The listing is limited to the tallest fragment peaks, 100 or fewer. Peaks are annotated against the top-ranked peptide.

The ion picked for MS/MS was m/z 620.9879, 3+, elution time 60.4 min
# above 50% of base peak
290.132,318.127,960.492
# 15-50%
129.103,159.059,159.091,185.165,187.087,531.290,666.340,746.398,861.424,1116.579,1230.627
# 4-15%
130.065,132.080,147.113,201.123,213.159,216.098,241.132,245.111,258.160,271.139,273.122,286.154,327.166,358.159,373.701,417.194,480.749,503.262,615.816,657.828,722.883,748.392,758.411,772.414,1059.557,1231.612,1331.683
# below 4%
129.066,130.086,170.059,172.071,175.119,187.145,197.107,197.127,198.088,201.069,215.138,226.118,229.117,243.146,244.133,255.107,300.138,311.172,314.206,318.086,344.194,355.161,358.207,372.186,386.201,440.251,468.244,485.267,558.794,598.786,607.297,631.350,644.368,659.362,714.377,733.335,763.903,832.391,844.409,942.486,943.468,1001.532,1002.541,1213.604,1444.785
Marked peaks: 290.132 a2, 318.127 b2, 960.492 y8, 746.398 y6, 129.103 y1-18, 861.424 y7, 666.340 y12^2, 159.091 imm W, 1116.579 y10, 185.165 int(VL-28), 1230.627 y11, 722.883 y13^2, 503.262 y4, 271.139 int(NGV), 1331.683 y12, 258.160 int(WV-28), 615.816 y11^2, 772.414 y14^2, 213.159 int(VL), 373.701 y6^2, 1059.557 y9, 286.154 int(WV), 417.194 b3, 657.828 y12-17^2, 147.113 y1, 216.098 int(TN), 480.749 y8^2, 558.794 y10^2, 372.186 int(TNGV), 187.145 int(LT-28), 172.071 int(NG), 1213.604 y11-17, 215.138 int(LT), 763.903 y14-17^2, 943.468 y8-17, 607.297 y11-17^2, 314.206 int(VLT), 942.486 y8-18, 130.086 y1-17, 198.088 int(TN-18), 386.201 int(LTNG), 197.127 int(LT-18), 659.362 y5
Proposed peptides:
1) MWVLTNGVVDSRPC(+57.02)VK | 99%
PTMs: carbamidomethylation on C14
Chemical formula: C81H133N23O23S2
Monoisotopic mass: 1859.9386 Da
Precursor error: +1.8 ppm
Cleavages seen: 12 of 15
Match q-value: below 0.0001
Precursor neutral mass: 1859.942 Da

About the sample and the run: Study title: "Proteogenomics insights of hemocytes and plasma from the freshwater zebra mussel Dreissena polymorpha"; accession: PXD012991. Organism: Dreissena polymorpha. The digesting enzyme was trypsin. The mass spectrometer was Q Exactive.